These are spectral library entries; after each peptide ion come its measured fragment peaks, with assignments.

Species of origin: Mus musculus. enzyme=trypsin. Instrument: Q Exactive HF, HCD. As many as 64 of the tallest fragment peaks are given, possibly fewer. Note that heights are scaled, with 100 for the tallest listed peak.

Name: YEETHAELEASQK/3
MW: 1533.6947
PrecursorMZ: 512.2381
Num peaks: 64
127.086 6
129.065 6
129.102 19 y1-H2O
130.086 7 y1-NH3
136.075 100 imm Y
145.060 6
147.043 6
147.112 18 y1
156.076 4
157.060 12
166.061 5
173.055 6
174.087 25
175.118 4
184.071 7
185.055 6
195.087 4
201.122 5
202.081 43
228.096 6
235.118 24
253.128 4
258.143 5 y2-NH3
265.117 16 a2
270.149 4
282.118 5
284.170 12
293.112 6 b2
299.097 6
300.082 6
317.108 20
362.202 6 y3
363.213 12
381.223 71
399.240 6
430.191 7
433.239 7 y4
442.239 12
443.242 13
480.290 14
484.287 6
506.755 10 y9 2+
539.291 6
540.292 6
593.375 16
594.378 19
596.315 9
597.316 14
612.795 6 y11-H2O 2+
621.801 4 y11 2+
630.824 6
677.315 7 y12-H2O 2+
681.347 4
686.319 9 y12 2+
706.461 6
707.461 11
804.407 6 y7
821.483 6
822.488 17
875.443 10 y8
909.520 5
919.504 8
977.521 10
978.521 17
Reliability: near certain

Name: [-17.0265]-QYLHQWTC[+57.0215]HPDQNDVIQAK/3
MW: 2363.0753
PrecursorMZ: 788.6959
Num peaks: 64
129.102 69 y1-H2O
130.086 36 y1-NH3
133.043 9 imm C(cam)
136.075 15 imm Y
147.112 62 y1
171.148 22
175.118 18
199.143 17
200.138 13 y2-H2O
201.123 9 y2-NH3
213.086 11 int PD
218.149 58 y2
242.148 13 int IQ
266.123 13 int HQ
288.201 17
328.198 20 y3-H2O
329.180 32 y3-NH3
341.145 9 int PDQ
346.207 31 y3
459.291 22 y4
488.281 9
497.248 37 a4
525.243 46 b4
542.269 17 int YLHQ
558.358 16 y5
564.286 39 y10 2+
570.213 22 int PDQND
605.265 19
653.304 52 b5
659.637 18 y16 3+
669.283 12 int PDQNDV
710.271 9
725.301 13 b11 2+
763.352 12 y13 2+
782.366 12
783.023 9 precursor-NH3 3+
783.360 20 precursor-NH3 3+ 13C
839.380 22 b6
846.350 11 b13 2+
856.391 23 y14 2+
895.351 15 b14-NH3 2+
898.460 9 y8-NH3
903.864 100 b14 2+
904.470 20
911.418 9 y15-H2O 2+
911.911 20 y15-NH3 2+
915.484 15 y8
920.423 13 y15 2+
922.418 12 b7-H2O
939.401 13
940.417 16
944.887 9 b15-NH3 2+
953.398 49 b15 2+
1009.940 13 b16 2+
1010.444 19 b16 2+ 13C
1030.510 19 y9
1032.526 21
1074.469 8
1100.457 21 b8
1127.564 62 y10
1209.520 14 a9
1237.515 26 b9
1250.599 14
1379.637 10
Reliability: near certain

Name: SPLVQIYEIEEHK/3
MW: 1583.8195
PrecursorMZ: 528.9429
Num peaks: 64
120.080 24
129.065 5
129.102 35 y1-H2O
130.086 11 y1-NH3
136.075 100 imm Y
143.117 5
147.112 16 y1
156.076 6
157.097 19 a2
157.133 5
159.091 7
159.112 10
171.148 5
173.091 6
173.128 5
175.118 12
183.148 10 int PL-CO
185.091 12 b2
185.128 4
185.164 16 int LV-CO
187.107 5
187.143 7
197.127 6
199.143 5
199.180 4
201.122 10
211.143 9 int PL
213.159 7 int LV
214.153 4 int QI-CO
215.138 9
219.148 4
228.133 11 int VQ
229.117 5
242.148 4 int QI
249.158 4
266.160 6 y2-H2O
267.107 4 int EH
284.170 16 y2
288.201 6
293.112 6 int YE
298.174 11 b3
310.211 4 int PLV
341.217 8 int LVQ
397.243 9 b4
413.212 6 y3
438.270 8 int PLVQ
457.240 4
464.723 4
506.761 5
524.245 5 y4-H2O
525.301 15 b5
542.255 14 y4
551.352 6 int PLVQI
585.297 6
586.292 6
638.386 10 b6
655.339 17 y5
727.417 4
766.372 11 y6-H2O
784.381 17 y6
842.420 4
843.418 5
947.443 17 y7
1060.527 7 y8
Reliability: near certain

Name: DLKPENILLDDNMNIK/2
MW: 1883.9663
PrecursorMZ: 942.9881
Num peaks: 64
120.080 7
129.102 100 y1-H2O
130.049 3
130.086 8 y1-NH3
136.075 8
147.112 14 y1
158.044 3
173.091 3
175.118 12
185.091 3
187.143 2
201.122 9 a2
212.101 3
213.086 3
215.138 3
227.065 3
227.101 4
228.133 2
229.117 3 b2
245.075 8
246.180 3
248.159 3
258.143 2
260.195 3 y2
286.175 3
287.086 2
294.147 2
339.201 2 b3-H2O
341.144 10 int PEN
357.211 3 b3
374.238 3 y3
402.112 4
426.233 4
440.249 2
454.228 6 int PENI
531.156 3
567.313 3 b10-H2O 2+
588.297 17
619.323 5 y5
697.228 5
715.240 2
733.372 3
734.347 6 y6
764.887 3 y13 2+
765.390 3 y13 2+ 13C
786.271 3
828.933 5 y14 2+
846.460 2
849.374 7 y7
904.943 2
910.926 4
911.359 2
911.843 2
920.364 4
924.495 3
925.472 10
954.474 2
962.456 9 y8
1075.542 11 y9
1188.629 3 y10
1302.667 4 y11
1431.713 3 y12
1511.743 4 b13
1528.763 26 y13
Reliability: near certain